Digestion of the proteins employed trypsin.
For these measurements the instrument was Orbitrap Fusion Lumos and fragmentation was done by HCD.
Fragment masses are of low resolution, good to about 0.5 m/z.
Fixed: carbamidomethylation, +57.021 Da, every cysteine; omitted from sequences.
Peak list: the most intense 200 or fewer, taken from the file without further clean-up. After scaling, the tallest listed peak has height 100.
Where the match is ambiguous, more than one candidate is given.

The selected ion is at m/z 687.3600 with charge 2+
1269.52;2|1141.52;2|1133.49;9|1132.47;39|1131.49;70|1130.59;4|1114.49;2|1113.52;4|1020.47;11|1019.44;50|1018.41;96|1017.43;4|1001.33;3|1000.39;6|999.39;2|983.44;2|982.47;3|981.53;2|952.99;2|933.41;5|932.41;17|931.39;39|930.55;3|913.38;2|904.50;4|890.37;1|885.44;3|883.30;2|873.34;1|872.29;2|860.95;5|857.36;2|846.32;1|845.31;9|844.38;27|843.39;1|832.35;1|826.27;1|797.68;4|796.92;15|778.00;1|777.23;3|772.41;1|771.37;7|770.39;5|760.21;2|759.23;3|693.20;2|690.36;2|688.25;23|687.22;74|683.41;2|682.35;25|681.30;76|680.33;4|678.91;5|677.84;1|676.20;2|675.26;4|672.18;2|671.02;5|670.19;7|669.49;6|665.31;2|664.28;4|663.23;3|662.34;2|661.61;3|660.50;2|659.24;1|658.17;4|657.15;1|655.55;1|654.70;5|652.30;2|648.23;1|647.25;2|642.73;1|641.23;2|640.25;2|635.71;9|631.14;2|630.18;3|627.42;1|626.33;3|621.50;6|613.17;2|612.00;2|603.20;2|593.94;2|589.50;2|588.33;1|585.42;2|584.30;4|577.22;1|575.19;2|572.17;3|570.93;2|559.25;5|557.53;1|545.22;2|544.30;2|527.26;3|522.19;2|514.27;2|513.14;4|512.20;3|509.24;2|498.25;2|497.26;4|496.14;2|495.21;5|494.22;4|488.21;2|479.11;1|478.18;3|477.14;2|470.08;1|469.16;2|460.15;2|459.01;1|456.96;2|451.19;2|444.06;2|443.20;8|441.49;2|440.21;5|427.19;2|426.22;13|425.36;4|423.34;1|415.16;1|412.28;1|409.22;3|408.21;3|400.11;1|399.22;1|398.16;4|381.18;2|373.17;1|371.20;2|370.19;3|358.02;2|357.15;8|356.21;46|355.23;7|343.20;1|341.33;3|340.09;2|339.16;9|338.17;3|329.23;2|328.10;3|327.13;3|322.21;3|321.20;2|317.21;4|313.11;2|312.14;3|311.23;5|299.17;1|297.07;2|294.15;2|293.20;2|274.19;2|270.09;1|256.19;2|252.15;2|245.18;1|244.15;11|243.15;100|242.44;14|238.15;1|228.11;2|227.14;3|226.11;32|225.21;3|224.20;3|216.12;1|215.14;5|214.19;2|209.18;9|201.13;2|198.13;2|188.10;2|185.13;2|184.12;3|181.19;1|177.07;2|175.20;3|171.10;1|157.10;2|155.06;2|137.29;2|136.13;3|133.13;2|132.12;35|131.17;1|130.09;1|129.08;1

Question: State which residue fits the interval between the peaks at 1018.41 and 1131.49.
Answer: The spacing of 113.08 matches leucine or isoleucine (L/I), whose residue mass is 113.08.

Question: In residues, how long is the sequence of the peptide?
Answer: 13 amino acid residues.

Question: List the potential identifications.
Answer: NQLSSYPSAALSK(+8) 99%

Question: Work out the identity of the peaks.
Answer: 155.06 (y1); 243.15 (b2); 339.16 (b3-NH3); 355.23 (y3); 356.21 (b3); 357.15 (b3 iso1); 408.21 (y4-H2O); 426.22 (y4); 427.19 (y4 iso1); 443.20 (b4); 444.06 (b4 iso1); 497.26 (y5); 512.20 (b5-H2O); 513.14 (b5-NH3); 584.30 (y6); 664.28 (y7-NH3); 675.26 (b6-H2O); 681.30 (y7); 682.35 (y7 iso1); 693.20 (b6); 844.38 (y8); 845.31 (y8 iso1); 913.38 (y9-H2O); 931.39 (y9); 932.41 (y9 iso1); 1000.39 (y10-H2O); 1018.41 (y10); 1113.52 (y11-H2O); 1131.49 (y11)

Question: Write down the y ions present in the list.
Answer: y1, y3, y4, y5, y6, y7, y8, y9, y10 and y11.